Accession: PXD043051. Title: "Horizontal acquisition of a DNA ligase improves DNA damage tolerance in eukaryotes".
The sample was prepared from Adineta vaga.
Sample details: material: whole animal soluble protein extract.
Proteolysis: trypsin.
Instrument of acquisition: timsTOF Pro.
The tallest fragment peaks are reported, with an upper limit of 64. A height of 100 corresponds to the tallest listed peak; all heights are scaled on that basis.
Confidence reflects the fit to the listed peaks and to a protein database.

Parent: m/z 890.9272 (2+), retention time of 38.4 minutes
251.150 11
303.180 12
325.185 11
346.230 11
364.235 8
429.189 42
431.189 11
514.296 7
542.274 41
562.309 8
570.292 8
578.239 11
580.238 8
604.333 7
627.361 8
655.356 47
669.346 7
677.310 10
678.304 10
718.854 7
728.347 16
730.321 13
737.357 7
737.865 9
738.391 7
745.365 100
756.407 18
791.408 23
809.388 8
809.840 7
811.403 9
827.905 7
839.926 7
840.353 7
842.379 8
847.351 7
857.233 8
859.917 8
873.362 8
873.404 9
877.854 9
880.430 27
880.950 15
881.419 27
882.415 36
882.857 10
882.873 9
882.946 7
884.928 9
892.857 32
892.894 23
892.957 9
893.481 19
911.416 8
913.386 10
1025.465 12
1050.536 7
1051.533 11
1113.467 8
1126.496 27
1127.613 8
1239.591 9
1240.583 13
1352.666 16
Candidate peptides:
* YQHLITNSFVEC[+57.0215]NR, secure
Formula: C77H117N23O24S
Monoisotopic mass: 1779.8363 Da
Intensity explained: 45%
Backbone bonds with an ion: 9 of 13
Residues the ladder does not order: S8-F9, E11-R14
Peaks accounted for:
578.239 y4
677.310 y5
911.416 y7
1025.465 y8
1126.496 y9
1239.591 y10
1352.666 y11
745.365 y12++
809.388 y13++
429.189 b3
542.274 b4
655.356 b5
756.407 b6
738.391 b6-H2O
627.361 a5
882.415 p-NH3++
251.150 int. HL
364.235 int. HLI